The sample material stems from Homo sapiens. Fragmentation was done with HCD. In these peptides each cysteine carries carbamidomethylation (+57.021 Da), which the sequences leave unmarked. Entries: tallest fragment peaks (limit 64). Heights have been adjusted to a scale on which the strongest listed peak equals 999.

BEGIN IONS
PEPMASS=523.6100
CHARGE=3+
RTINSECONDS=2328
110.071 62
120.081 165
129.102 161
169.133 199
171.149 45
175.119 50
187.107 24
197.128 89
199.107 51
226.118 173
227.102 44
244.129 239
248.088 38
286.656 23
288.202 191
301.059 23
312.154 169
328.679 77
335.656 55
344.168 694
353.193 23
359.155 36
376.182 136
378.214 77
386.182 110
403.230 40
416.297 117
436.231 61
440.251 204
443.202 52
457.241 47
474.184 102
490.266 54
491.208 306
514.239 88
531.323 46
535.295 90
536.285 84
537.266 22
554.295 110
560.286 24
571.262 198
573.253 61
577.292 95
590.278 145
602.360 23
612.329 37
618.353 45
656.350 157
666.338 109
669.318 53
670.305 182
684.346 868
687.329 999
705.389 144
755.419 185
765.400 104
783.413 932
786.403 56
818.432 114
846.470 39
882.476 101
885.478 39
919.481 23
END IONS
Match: TFHGAGLVVPVDKND
Probability correct: 0.90
Also possible: nothing close
Elemental formula: C70H109N19O22; Mass error: +5.5 ppm; Intensity explained: 78%; Bond coverage: 11 of 14; Residues the ladder does not order: T1-H3, N14-D15
Assignments: y(2) 248.088 | y(3) 376.182 | y(4) 491.208 | y(5) 590.278 | y(6) 687.329 | y(6)^2 344.168 | y(7) 786.403 | b(3) 386.182 | b(4) 443.202 | b(5) 514.239 | b(6) 571.262 | b(7) 684.346 | b(8) 783.413 | b(9) 882.476 | b(10)^2 490.266 | y(3)-NH3 359.155 | y(4)-NH3 474.184 | y(5)-NH3 573.253 | y(6)-H2O 669.318 | y(6)-NH3 670.305 | y(6)-NH3^2 335.656 | b(7)-H2O 666.338 | b(8)-H2O 765.400 | a(7) 656.350 | a(8) 755.419 | VP-CO internal 169.133 | VP internal 197.128 | DK internal 244.129 | PVD internal 312.154 | PVDK internal 440.251 | VDKN internal 457.241 | PVDKN internal 554.295 | imm. H 110.071 | imm. F 120.081